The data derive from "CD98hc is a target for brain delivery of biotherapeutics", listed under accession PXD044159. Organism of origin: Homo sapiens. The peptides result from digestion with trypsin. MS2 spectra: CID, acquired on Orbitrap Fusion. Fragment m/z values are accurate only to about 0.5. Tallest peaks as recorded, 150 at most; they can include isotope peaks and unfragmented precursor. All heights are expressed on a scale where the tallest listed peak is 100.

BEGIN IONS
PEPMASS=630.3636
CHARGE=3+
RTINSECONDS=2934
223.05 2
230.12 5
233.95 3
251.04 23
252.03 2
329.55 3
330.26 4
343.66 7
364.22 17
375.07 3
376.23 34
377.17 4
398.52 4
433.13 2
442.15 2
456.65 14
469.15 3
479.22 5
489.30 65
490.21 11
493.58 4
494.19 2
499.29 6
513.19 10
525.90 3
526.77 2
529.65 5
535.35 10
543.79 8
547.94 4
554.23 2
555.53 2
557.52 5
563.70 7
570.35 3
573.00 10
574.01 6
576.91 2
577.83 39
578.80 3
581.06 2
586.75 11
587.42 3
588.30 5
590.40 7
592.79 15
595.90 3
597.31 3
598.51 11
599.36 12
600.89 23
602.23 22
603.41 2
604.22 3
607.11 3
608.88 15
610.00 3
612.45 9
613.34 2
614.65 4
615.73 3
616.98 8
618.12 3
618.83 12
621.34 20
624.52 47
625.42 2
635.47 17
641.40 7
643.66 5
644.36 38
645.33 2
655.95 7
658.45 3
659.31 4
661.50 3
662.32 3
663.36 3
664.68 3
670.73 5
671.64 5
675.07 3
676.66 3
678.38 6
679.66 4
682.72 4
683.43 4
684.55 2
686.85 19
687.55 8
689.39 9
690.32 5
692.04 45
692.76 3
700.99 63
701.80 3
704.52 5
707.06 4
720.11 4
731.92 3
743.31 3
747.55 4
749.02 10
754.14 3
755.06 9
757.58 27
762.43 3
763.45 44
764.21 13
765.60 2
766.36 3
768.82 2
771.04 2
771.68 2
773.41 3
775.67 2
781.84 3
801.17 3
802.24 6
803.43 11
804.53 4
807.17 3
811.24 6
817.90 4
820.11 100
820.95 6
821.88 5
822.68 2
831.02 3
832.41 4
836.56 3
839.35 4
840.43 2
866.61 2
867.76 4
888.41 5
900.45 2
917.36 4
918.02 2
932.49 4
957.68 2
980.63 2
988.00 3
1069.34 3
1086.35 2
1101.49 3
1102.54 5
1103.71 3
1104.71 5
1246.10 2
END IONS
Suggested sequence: LHISQLQHENSILK(tmt)
Probability: 0.99
Modifications: a TMT 6/10/11-plex tag on K14; Error: -2.3 ppm; Share of listed intensity explained: 52%; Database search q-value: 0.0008; Source protein: Dynactin subunit 1 (DCTN1, Q14203); Protein positions: 1102-1115; Residues the ladder does not order: S4-L6, Q7-H8
Annotated peaks: 376.23: y1; 489.30: y2; 602.23: y3; 689.39: y4; 803.43: y5; 932.49: y6; 599.36: y8^2; 763.45: y11^2; 820.11: y12^2; 592.79: y13^3; 251.04: b2; 364.22: b3; 543.79: b9^2; 600.89: b10^2; 644.36: b11^2; 700.99: b12^2; 757.58: b13^2; 635.47: b11-18^2; 692.04: b12-18^2 or b6; 624.52: prec-18^3; 377.17: y1+i; 490.21: y2+i; 603.41: y3+i; 690.32: y4+i; 804.53: y5+i